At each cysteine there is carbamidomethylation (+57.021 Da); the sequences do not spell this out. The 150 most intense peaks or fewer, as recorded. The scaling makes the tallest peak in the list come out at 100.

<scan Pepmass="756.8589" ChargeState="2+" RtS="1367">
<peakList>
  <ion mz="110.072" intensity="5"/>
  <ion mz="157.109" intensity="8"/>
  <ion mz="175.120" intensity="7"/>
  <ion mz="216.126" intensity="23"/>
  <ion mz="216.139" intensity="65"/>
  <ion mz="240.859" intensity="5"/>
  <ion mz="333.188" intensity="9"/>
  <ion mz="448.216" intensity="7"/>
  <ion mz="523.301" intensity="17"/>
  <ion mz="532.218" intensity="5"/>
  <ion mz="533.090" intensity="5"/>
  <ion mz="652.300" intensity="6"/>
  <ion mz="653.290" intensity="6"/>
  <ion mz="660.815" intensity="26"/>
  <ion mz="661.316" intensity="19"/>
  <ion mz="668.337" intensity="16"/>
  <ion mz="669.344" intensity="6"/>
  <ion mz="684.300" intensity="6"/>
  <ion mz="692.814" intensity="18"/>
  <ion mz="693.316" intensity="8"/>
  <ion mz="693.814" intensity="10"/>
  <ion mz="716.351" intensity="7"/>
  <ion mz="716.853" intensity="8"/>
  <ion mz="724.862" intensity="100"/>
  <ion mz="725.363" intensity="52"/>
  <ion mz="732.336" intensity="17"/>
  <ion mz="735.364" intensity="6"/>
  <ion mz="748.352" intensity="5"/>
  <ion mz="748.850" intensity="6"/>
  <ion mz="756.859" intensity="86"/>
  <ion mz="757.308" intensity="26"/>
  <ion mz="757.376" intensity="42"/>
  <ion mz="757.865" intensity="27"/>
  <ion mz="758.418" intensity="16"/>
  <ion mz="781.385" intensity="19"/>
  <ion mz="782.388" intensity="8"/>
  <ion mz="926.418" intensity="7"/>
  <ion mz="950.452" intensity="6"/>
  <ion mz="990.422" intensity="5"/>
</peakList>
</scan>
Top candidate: RLM[+15.9949]AEDEEGYRK
Confidence: toss-up, 60%
Lower-ranked matches: n/a
Annotation:
m/z 523.301: y4
m/z 668.337: b6-CH4SO
m/z 669.344: b6-CH4SO isotope
m/z 724.862: precursor-CH4SO 2+
m/z 725.363: precursor-CH4SO 2+ isotope
m/z 732.336: b6
m/z 748.352: precursor-NH3 2+
m/z 748.850: precursor-NH3 2+ isotope
m/z 756.859: precursor 2+
m/z 781.385: y6
m/z 782.388: y6 isotope
m/z 926.418: b8-CH4SO
m/z 990.422: b8

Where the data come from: The sample: material: SDS-PAGE gel band of immunoprecipitate; treatment: immunoprecipitation with monoclonal antibody; extract: antibody pull-down, in-gel digest. enzyme=trypsin. Fragmentation mode: HCD.